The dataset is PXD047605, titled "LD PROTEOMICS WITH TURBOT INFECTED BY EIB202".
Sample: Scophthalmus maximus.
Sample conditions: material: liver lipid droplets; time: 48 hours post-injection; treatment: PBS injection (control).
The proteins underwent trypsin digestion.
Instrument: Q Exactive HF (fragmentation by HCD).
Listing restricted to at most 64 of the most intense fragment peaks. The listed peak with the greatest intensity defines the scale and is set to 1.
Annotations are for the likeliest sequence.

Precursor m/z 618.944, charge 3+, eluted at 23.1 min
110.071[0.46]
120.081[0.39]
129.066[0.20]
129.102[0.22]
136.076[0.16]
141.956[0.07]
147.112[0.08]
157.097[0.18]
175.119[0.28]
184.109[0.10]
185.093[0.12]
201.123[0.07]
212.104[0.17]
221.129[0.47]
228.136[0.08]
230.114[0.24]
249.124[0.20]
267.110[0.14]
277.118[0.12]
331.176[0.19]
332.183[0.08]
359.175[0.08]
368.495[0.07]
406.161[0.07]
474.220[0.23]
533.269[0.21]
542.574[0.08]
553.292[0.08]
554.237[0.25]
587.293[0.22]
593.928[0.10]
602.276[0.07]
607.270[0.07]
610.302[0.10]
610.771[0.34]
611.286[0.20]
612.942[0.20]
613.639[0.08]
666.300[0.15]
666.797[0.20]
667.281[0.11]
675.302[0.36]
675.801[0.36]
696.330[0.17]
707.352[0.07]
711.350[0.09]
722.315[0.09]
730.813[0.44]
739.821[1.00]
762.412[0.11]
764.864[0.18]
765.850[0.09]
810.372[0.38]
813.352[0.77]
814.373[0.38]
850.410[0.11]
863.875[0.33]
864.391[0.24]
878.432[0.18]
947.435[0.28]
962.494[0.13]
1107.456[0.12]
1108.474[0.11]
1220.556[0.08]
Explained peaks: 175.119: y1 +R, 533.269: y4 +TQE, 696.330: y5 +Y, 810.372: y6 +N, 947.435: y7 +H, 474.220: y7(2+), 1107.456: y8 +C[Carbamidomethyl], 554.237: y8(2+), 1220.556: y9 +L, 610.771: y9(2+), 675.302: y10(2+) +E, 739.821: y11(2+) +E, 813.352: y12(2+) +F, 542.574: y12(3+), 863.875: y13(2+) +T, 129.066: b2 +GA, 230.114: b3 +T, 666.300: y10-18(2+), 666.797: y10-17(2+), 730.813: y11-18(2+), 212.104: b3-18, 359.175: b4-18, 612.942: precursor-18(3+), 221.129: int TF-28, 249.124: int TF, 277.118: int FE, 406.161: int FEE, 110.071: immonium H, 120.081: immonium F, 136.076: immonium Y, 675.801: y10(2+)+i
Assignment: GATFEELC[Carbamidomethyl]HNYTQER (almost certain, 99%)
Mods: carbamidomethylation on C8; Chemical formula: C78H115N23O28S; Residues whose order the peaks leave open: G1-A2, T12-E14